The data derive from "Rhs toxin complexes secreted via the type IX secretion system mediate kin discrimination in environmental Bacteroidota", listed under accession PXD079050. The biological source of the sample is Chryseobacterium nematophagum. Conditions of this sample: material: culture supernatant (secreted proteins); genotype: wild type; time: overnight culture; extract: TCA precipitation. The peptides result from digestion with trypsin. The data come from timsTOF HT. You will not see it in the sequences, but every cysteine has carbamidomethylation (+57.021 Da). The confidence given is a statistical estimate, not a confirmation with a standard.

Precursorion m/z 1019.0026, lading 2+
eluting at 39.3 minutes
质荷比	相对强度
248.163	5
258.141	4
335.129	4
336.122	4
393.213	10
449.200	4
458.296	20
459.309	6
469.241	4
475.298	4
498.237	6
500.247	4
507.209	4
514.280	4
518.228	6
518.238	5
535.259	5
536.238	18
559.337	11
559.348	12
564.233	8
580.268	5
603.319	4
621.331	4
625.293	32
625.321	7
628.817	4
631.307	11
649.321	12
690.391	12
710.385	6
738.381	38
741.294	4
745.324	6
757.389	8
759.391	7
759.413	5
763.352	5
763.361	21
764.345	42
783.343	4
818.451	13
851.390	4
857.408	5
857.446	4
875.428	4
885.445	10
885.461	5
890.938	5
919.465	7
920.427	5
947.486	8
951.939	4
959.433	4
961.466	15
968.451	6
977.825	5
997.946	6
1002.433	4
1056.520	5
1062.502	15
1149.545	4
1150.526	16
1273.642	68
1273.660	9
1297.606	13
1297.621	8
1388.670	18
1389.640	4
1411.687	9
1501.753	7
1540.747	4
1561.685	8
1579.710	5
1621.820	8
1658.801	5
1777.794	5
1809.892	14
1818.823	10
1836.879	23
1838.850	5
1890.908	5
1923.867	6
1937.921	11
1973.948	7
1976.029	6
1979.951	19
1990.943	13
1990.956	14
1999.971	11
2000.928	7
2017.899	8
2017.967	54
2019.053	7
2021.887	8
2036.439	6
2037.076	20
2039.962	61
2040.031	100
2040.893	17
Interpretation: TVGYN(deam)IDPQTEQMTPITK (0.98)
Mods: deamidation on N5
Chemical formula: C88H141N21O32S
Mass error: +6.6 ppm
Intensity explained: 28%
Bond coverage: 12 of 17
Protein: Uncharacterized protein (D1632_10705, A0A3M7LBD7)
Position in protein: 33-50
Taxon: Chryseobacterium nematophagum
Order not shown by the fragments: T1-V2, Y4-N5, P8-T10, P15-I16
Peak identities:
  248.163 y2
  258.141 b3
  336.122 int. GYN(deam)
  458.296 y4
  507.209 int. YN(deam)ID
  518.228 b5-H2O
  536.238 b5
  559.348 y5
  621.331 a6
  628.817 y11-NH3++
  631.307 b6-H2O
  649.321 b6
  690.391 y6
  764.345 b7
  818.451 y7
  947.486 y8
  1273.642 y11
  1388.670 y12
  1501.753 y13
  1561.685 b14-H2O
  1579.710 b14
  1818.823 y16-H2O
  1836.879 y16
  1890.908 b17